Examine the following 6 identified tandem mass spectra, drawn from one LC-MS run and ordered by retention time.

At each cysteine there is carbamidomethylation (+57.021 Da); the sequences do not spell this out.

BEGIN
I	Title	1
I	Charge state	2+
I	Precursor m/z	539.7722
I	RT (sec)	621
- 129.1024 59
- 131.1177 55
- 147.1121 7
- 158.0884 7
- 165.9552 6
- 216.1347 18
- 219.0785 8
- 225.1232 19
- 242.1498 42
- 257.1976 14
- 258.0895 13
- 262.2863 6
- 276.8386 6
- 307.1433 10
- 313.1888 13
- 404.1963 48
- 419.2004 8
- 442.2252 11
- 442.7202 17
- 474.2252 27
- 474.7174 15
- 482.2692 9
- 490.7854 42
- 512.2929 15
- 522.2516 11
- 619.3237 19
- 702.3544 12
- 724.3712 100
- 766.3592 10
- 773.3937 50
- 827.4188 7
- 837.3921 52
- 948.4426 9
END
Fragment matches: 147.1121 y1 +K, 307.1433 y2 +C, 404.1963 y3 +P, 619.3237 y5 +SK, 766.3592 y6 +M(+15.99), 837.3921 y7 +A, 419.2004 y7(2+), 242.1498 b2 +LQ, 313.1888 b3 +A, 129.1024 y1-H2O, 773.3937 y7-CH4SO, 474.2252 y8-H2O(2+), 474.7174 y8-NH3(2+), 225.1232 b2-NH3
Candidate: LQAM(+15.99)SKPCK
Probability: 0.99
Molecular formula: C44H79N13O14S2; Error: -1.1 ppm

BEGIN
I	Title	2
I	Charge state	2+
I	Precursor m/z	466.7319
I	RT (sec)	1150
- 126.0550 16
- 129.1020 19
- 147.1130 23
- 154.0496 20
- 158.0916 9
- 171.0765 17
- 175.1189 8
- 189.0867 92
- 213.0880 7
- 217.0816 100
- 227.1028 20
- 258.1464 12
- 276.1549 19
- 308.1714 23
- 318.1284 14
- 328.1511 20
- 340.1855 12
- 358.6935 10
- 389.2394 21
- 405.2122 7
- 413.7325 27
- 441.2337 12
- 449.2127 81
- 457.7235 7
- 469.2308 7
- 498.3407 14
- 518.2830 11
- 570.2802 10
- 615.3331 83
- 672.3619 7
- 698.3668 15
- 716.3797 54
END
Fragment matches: 147.1130 y1 +K, 276.1549 y2 +E, 389.2394 y3 +I, 518.2830 y4 +E, 615.3331 y5 +P, 308.1714 y5(2+), 716.3797 y6 +T, 358.6935 y6(2+), 217.0816 b2 +SE, 318.1284 b3 +T, 129.1020 y1-H2O, 258.1464 y2-H2O, 698.3668 y6-H2O, 189.0867 a2, 457.7235 precursor-H2O(2+), 227.1028 PE internal, 328.1511 ETP internal, 340.1855 PEI internal, 441.2337 TPEI internal, 469.2308 PEIE internal
Candidate: SETPEIEK
Probability: 0.99
Molecular formula: C39H65N9O17; Error: -0.6 ppm

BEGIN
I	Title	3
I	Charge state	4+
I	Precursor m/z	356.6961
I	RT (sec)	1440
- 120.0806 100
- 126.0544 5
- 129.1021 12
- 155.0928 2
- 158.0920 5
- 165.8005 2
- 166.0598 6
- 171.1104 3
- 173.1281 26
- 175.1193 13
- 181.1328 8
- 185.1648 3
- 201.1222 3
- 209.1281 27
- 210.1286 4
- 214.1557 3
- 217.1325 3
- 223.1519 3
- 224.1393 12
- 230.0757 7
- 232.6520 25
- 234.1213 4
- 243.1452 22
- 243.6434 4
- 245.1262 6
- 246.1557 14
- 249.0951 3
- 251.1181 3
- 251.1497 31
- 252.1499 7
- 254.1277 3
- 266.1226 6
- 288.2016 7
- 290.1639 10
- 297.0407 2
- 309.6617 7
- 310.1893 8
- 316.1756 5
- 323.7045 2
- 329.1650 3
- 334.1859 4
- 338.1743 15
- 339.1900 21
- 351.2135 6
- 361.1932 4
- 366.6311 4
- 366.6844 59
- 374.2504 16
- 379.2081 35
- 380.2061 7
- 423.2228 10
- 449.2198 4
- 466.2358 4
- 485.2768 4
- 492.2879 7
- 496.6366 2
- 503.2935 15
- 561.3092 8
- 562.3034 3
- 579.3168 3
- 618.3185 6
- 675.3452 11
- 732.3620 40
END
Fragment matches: 175.1193 y1 +R, 246.1557 y2 +A, 374.2504 y3 +K, 503.2935 y4 +E, 252.1499 y4(2+), 618.3185 y5 +D, 309.6617 y5(2+), 675.3452 y6 +G, 338.1743 y6(2+), 732.3620 y7 +G, 366.6844 y7(2+), 423.2228 y8(2+) +L, 251.1497 b2 +IH, 379.2081 b3 +Q, 492.2879 b4 +I, 290.1639 b5(2+) +S, 158.0920 y1-NH3, 485.2768 y4-H2O, 243.1452 y4-H2O(2+), 329.1650 y6-H2O(2+), 361.1932 b3-H2O, 561.3092 b5-H2O, 223.1519 a2, 351.2135 a3, 173.1281 IS-CO internal, 201.1222 IS internal, 230.0757 GGD internal, 266.1226 HQ internal
Candidate: IHQISLGGDEKAR
Probability: 0.99
Molecular formula: C60H102N20O20; Error: -1.8 ppm

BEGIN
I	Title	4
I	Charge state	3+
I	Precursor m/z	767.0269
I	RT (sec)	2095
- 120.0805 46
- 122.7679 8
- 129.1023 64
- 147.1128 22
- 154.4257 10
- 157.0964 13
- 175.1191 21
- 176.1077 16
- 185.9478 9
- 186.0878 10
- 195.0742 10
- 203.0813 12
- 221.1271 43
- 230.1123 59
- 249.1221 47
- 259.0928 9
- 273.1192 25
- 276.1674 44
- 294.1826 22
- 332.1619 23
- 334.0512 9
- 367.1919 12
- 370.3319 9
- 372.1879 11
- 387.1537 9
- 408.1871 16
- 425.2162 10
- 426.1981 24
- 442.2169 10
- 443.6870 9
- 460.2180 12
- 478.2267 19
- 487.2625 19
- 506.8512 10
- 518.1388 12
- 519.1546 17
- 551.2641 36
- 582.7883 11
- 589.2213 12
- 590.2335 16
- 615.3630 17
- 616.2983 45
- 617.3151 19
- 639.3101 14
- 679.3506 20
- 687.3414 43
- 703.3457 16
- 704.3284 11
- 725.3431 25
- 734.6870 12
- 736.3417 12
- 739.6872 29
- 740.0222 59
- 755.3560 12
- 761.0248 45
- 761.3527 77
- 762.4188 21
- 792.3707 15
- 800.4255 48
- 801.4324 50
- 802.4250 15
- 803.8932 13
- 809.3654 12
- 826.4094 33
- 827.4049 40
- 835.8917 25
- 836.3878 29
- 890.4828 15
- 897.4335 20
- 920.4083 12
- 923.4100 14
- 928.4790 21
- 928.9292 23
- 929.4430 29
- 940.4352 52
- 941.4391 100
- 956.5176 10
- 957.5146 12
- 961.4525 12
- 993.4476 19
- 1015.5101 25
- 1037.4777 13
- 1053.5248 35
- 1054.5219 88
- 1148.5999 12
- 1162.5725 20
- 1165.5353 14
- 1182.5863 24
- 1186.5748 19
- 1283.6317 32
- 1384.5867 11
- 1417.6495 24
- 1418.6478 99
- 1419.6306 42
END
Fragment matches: 175.1191 y1 +R, 551.2641 y4 +TQM(+15.99), 679.3506 y5 +K, 792.3707 y12(2+), 835.8917 y13(2+) +S, 928.9292 y14(2+) +W, 993.4476 y15(2+) +E, 186.0878 b2 +QG, 487.2625 y4-CH4SO, 890.4828 y7-CH4SO, 803.8932 y13-CH4SO(2+), 920.4083 y14-NH3(2+), 961.4525 y15-CH4SO(2+), 425.2162 b4-H2O, 426.1981 b4-NH3, 941.4391 b8-NH3, 761.0248 precursor-H2O(3+), 761.3527 precursor-NH3(3+), 387.1537 EEQ internal, 120.0805 immonium F, 836.3878 y13(2+)+i
Candidate: QGKEWSLEEEEQFKTQM(+15.99)R
Probability: 0.99
Molecular formula: C98H151N27O35S; Error: +0.1 ppm

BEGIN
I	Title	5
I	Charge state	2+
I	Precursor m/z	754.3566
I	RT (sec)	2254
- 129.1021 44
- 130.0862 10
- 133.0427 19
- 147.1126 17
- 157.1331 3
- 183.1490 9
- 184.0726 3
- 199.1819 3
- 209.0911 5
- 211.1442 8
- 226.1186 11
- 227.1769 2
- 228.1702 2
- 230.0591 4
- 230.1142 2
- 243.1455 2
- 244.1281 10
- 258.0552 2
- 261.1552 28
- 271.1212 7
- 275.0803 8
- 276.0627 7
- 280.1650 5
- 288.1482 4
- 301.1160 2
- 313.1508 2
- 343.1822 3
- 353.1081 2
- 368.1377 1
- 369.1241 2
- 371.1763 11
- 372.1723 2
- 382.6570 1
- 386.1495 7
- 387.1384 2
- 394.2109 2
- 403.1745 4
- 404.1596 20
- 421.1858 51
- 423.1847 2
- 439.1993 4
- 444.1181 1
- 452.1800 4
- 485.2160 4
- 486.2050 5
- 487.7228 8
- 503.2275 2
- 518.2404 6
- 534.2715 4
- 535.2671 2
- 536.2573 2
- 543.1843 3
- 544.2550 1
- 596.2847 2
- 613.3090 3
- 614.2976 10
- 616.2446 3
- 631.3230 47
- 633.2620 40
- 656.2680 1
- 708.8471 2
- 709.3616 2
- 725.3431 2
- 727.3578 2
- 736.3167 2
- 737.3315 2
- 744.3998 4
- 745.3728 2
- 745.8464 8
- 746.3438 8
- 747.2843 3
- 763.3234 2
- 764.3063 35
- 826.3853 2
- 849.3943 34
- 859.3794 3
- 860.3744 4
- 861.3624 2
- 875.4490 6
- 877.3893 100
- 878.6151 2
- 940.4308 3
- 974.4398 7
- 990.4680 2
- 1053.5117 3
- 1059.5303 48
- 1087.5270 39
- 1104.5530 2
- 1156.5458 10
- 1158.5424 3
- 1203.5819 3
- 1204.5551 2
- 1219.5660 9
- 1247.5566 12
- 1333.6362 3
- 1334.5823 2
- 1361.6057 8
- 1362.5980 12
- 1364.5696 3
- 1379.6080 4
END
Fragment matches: 147.1126 y1 +K, 261.1552 y2 +N, 421.1858 y3 +C, 534.2715 y4 +I, 631.3230 y5 +P, 744.3998 y6 +L, 875.4490 y7 +M, 990.4680 y8 +D, 288.1482 b2 +MR, 518.2404 b4 +TE, 633.2620 b5 +D, 764.3063 b6 +M, 382.6570 b6(2+), 877.3893 b7 +L, 439.1993 b7(2+), 974.4398 b8 +P, 487.7228 b8(2+), 1087.5270 b9 +I, 1247.5566 b10 +C, 1361.6057 b11 +N, 129.1021 y1-H2O, 130.0862 y1-NH3, 243.1455 y2-H2O, 244.1281 y2-NH3, 403.1745 y3-H2O, 404.1596 y3-NH3, 614.2976 y5-NH3, 271.1212 b2-NH3, 372.1723 b3-NH3, 616.2446 b5-NH3, 747.2843 b6-NH3, 859.3794 b7-H2O, 535.2671 b9-H2O(2+), 849.3943 a7, 1059.5303 a9, 1219.5660 a10, 745.8464 precursor-NH3(2+), 183.1490 LP-CO internal, 211.1442 LP internal, 275.0803 CN internal, 371.1763 PIC internal, 485.2160 PICN internal, 133.0427 immonium C(cam), 746.3438 precursor-NH3(2+)+i, 1362.5980 b11+i
Candidate: MRTEDMLPICNK
Probability: 0.99
Molecular formula: C61H106N18O20S3; Error: -0.4 ppm

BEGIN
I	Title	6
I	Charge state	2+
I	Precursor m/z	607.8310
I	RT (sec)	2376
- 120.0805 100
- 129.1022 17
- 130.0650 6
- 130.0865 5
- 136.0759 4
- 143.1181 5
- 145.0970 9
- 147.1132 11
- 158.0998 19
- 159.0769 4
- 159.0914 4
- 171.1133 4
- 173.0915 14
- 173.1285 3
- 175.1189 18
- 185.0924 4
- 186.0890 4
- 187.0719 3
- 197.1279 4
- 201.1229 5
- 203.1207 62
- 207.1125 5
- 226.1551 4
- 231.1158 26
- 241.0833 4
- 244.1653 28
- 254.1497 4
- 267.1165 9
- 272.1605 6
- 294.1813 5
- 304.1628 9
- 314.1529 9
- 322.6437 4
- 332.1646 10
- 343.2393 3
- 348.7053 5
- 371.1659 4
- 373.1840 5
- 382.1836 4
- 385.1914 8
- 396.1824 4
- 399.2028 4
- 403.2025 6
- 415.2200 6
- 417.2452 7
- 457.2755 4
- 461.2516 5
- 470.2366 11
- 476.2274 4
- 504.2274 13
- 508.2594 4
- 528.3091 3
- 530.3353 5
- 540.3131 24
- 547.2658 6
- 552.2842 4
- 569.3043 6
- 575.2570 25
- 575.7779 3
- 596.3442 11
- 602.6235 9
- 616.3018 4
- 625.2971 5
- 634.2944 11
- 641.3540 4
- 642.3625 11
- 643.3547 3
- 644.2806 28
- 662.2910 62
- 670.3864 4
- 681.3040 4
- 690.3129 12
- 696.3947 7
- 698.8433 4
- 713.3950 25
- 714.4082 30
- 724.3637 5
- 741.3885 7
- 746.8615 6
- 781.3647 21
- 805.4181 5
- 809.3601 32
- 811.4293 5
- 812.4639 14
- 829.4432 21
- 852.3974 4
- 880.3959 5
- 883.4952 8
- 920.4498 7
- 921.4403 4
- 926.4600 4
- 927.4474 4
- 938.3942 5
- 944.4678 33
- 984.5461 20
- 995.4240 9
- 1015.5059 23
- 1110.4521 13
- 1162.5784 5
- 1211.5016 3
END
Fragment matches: 147.1132 y1 +K, 244.1653 y2 +P, 343.2393 y3 +V, 457.2755 y4 +N, 528.3091 y5 +A, 642.3625 y6 +N, 713.3950 y7 +A, 812.4639 y8 +V, 883.4952 y9 +A, 984.5461 y10 +T, 231.1158 b2 +MV, 332.1646 b3 +T, 403.2025 b4 +A, 129.1022 y1-H2O, 130.0865 y1-NH3, 226.1551 y2-H2O, 314.1529 b3-H2O, 385.1914 b4-H2O, 203.1207 a2, 254.1497 VTA-H2O internal, 272.1605 VTA internal, 371.1659 ANAN internal
Candidate: MVTAVANANVPK
Probability: 0.99
Molecular formula: C52H91N15O16S; Error: -1.2 ppm

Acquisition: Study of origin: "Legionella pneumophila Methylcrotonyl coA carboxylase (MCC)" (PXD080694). Species in the dataset: Legionella pneumophila subsp. pneumophila and Legionella pneumophila subsp. pneumophila str. Philadelphia 1. Experimental condition: strain: Philadelphia 1 (ATCC 33152); extract: StrepXT affinity purification, SDS-PAGE gel band. Digested with trypsin. The mass spectrometer used for acquisition was Orbitrap Exploris 240.